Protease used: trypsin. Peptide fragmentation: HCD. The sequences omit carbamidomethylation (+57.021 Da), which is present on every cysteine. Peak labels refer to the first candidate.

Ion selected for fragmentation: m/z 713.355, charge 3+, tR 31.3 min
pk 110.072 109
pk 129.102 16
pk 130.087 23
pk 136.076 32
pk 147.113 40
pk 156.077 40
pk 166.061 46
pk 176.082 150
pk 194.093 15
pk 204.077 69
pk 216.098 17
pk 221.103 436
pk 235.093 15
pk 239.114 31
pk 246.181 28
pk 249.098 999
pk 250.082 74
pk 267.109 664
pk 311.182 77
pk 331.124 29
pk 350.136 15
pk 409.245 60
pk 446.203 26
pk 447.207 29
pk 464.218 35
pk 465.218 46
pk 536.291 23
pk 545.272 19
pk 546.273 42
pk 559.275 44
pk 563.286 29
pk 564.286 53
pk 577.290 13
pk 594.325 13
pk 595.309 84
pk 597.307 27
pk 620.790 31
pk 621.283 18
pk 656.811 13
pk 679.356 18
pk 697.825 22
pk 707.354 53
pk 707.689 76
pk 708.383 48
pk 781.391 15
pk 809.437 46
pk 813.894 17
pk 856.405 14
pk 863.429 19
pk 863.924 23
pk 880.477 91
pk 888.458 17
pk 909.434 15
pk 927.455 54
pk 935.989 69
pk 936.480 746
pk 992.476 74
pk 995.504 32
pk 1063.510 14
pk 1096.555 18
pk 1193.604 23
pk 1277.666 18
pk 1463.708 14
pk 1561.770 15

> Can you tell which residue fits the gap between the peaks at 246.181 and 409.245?
Measured gap 163.064 versus residue mass 163.063: a match to tyrosine (Y).

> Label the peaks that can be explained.
147.113 (y1+ +K), 246.181 (y2+ +V), 409.245 (y3+ +Y), 595.309 (y5+ +GQ(+0.98)), 809.437 (y7+ +TI), 880.477 (y8+ +A), 995.504 (y9+ +D), 1096.555 (y10+ +T), 1193.604 (y11+ +P), 597.307 (y11++), 1561.770 (y15+), 781.391 (y15++), 936.480 (y18++ +PGR), 267.109 (b2+ +EH), 577.290 (b5+ +PGR), 129.102 (y1-H2O+), 130.087 (y1-NH3+), 249.098 (b2-H2O+), 559.275 (b5-H2O+), 620.790 (b12-H2O++), 621.283 (b12-NH3++), 856.405 (b17-H2O++), 239.114 (a2+), 707.354 (parent-H2O+++), 311.182 (PGR internal), 350.136 (GQ(+0.98)Y internal), 110.072 (immonium H), 136.076 (immonium Y), 707.689 (parent-H2O+++ isotope)

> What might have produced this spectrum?
- EHPGRPPSSPTDATIGQ(+0.98)YVK - 0.99

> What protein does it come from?
KN motif and ankyrin repeat domain-containing protein 4 (KANK4, Q5T7N3), residues 546 to 565.

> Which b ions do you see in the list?
b2 and b5.